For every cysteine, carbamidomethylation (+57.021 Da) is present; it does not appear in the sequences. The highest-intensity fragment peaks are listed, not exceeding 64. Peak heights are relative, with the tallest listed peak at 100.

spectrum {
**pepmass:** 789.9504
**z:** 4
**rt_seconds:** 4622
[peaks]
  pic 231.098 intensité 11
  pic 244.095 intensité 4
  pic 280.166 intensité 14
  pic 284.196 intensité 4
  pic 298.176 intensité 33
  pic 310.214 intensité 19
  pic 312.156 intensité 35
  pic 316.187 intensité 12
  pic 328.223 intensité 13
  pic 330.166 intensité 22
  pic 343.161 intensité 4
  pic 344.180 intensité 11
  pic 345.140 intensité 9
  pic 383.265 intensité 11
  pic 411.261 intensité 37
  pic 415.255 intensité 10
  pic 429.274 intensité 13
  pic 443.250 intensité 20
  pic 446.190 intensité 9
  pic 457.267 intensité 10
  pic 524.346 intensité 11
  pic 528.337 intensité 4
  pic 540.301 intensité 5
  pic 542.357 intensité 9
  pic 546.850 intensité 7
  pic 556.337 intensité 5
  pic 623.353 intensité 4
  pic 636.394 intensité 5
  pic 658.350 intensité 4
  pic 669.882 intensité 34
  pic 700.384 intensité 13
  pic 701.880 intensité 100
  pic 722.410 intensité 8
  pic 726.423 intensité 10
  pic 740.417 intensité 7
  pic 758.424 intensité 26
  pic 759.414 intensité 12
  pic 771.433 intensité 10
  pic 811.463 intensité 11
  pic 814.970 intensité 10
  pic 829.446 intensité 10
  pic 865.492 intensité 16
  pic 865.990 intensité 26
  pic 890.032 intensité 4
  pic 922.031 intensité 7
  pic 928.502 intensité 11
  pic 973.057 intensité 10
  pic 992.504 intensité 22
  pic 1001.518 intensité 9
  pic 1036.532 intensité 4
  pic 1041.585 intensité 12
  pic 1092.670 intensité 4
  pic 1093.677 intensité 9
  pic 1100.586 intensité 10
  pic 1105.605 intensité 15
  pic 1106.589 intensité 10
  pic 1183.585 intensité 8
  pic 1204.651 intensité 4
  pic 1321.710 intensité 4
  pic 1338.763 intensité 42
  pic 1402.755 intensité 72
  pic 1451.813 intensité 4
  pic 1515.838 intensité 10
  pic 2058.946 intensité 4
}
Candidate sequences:
  VTEILTTAGDVITLTIIPTVIYEHM[Oxidation]IKR (near certain, 99%)
Precursor error: +6.6 ppm; Share of listed intensity explained: 81%; Bonds covered: 15 of 27; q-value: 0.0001; From protein: Syntenin-2 (Sdcbp2, Q99JZ0); Residues: 248-275; Protein's organism: Mus musculus; Observed mass: 3155.772 Da; Residues whose order the peaks leave open: V1-E3, A8-D10, I12-T13, P18-T19, V20-I21, H24-R28
Annotation:
- y5, 700.384
- y6, 829.446
- y7, 992.504
- y9, 1204.651
- y11, 1402.755
- y11^2, 701.880
- y12, 1515.838
- y13^2, 814.970
- y14^2, 865.492
- y15^2, 922.031
- b3, 330.166
- b4, 443.250
- b5, 556.337
- b7, 758.424
- b10, 1001.518
- b11, 1100.586
- y5-CH4SO, 636.394
- y7-CH4SO, 928.502
- y8-CH4SO, 1041.585
- y11-CH4SO, 1338.763
- y11-CH4SO^2, 669.882
- y15-CH4SO^2, 890.032
- b3-H2O, 312.156
- b7-H2O, 740.417
- b8-H2O, 811.463
- a4, 415.255
- a5, 528.337
- int(TE), 231.098
- int(AGD), 244.095
- int(PTV-H2O), 280.166
- int(PTV), 298.176
- int(ILT-H2O), 310.214
- int(LTT), 316.187
- int(ILT), 328.223
- int(AGDV), 343.161
- int(TEI), 344.180
- int(TAGD), 345.140
- int(IPTV), 411.261
- int(ILTT), 429.274
- int(TEIL), 457.267
- y14^2 M+1, 865.990

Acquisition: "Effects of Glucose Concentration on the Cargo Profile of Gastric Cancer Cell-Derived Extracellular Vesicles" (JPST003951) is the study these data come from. organism=Mus musculus. Recorded for this sample: strain: GAN-KP gastric cancer cells; material: extracellular vesicles from conditioned medium. Protein cleavage by trypsin. Instrument: Q Exactive.